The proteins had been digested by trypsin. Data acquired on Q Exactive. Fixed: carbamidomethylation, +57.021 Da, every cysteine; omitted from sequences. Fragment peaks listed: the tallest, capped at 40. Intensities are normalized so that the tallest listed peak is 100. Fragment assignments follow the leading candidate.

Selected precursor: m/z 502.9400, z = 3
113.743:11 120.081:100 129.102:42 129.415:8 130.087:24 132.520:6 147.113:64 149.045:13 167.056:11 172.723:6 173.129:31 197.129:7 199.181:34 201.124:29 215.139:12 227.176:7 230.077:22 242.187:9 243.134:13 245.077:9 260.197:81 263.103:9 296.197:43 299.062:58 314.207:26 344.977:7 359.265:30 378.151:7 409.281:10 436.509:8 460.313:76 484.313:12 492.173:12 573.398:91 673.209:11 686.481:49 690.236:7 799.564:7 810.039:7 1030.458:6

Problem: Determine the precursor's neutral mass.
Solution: It is 1505.798 Da, since (m/z − 1.00728) × 3 gives that value.

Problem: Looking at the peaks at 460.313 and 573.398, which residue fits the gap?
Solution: A difference of 113.085 is observed; it matches leucine or isoleucine (L/I), residue mass 113.084.

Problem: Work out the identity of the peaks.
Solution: 120.081: imm. F | 129.102: y(1)-18 | 130.087: y(1)-17 | 147.113: y(1) | 173.129: int(SL-28) | 197.129: int(LT-18) | 199.181: int(LL-28) | 201.124: int(SL) | 215.139: int(LT) | 227.176: int(LL) | 230.077: int(DN) | 242.187: y(2)-18 | 245.077: int(DE) | 260.197: y(2) | 263.103: b(2) | 296.197: int(SLL-18) | 314.207: int(SLL) | 359.265: y(3) | 460.313: y(4) | 492.173: b(4) | 573.398: y(5) | 686.481: y(6) | 690.236: b(6)-18 | 799.564: y(7)

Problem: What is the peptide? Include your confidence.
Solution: FDNDESLLLTVLK 0.99